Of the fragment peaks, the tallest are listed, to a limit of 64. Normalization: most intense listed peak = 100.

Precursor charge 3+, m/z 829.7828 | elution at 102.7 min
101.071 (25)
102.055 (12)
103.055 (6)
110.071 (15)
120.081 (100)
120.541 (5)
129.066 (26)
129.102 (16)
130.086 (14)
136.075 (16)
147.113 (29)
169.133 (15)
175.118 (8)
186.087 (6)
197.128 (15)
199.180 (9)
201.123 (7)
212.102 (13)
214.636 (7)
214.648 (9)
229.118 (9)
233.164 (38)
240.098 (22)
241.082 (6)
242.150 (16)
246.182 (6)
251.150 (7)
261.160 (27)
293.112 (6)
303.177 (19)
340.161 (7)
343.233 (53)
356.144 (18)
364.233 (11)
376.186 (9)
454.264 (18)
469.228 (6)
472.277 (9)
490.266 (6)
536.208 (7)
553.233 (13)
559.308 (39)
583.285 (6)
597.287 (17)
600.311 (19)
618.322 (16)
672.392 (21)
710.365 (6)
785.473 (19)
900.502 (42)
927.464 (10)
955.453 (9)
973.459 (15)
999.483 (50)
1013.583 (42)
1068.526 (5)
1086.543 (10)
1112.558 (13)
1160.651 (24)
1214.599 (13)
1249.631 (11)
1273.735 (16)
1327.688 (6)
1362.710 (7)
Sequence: FLAGTQPEEIQLFLDLLSEPVK, 99%
Theoretical neutral mass: 2486.3308 Da
Mass error: -1.7 ppm
Matched intensity: 73%
Cleavages seen: 16 of 21
Taxon: Mus musculus
Observed mass: 2486.327 Da
Stretches of unproven order: F1-L2, A3-T5, P7-E9
Ion assignments: [(147.113, "y1+"), (246.182, "y2+"), (343.233, "y3+"), (472.277, "y4+"), (559.308, "y5+"), (672.392, "y6+"), (785.473, "y7+"), (900.502, "y8+"), (1013.583, "y9+"), (1160.651, "y10+"), (1273.735, "y11+"), (261.160, "b2+"), (490.266, "b5+"), (618.322, "b6+"), (973.459, "b9+"), (1086.543, "b10+"), (1214.599, "b11+"), (1327.688, "b12+"), (129.102, "y1-H2O+"), (130.086, "y1-NH3+"), (454.264, "y4-H2O+"), (600.311, "b6-H2O+"), (955.453, "b9-H2O+"), (1068.526, "b10-H2O+"), (233.164, "a2+"), (129.066, "internal-AG"), (169.133, "internal-PV-CO"), (197.128, "internal-PV"), (201.123, "internal-LS"), (229.118, "internal-LD"), (242.150, "internal-IQ"), (356.144, "internal-PEE"), (376.186, "internal-FLD"), (469.228, "internal-PEEI"), (597.287, "internal-PEEIQ"), (710.365, "internal-PEEIQL"), (101.071, "immonium Q"), (102.055, "immonium E"), (120.081, "immonium F")]

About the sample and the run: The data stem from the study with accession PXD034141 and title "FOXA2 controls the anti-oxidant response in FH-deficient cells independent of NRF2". The sample was taken from Mus musculus. Conditions of this sample: strain: Fh1-/- clone 1 cell line; material: cells; genotype: Fh1 knockout; time: 48 hours culture; extract: RIME immunoprecipitation, on-bead tryptic digest. Digestion: trypsin. The fragmentation method was HCD, and the measurements were made on Q Exactive HF.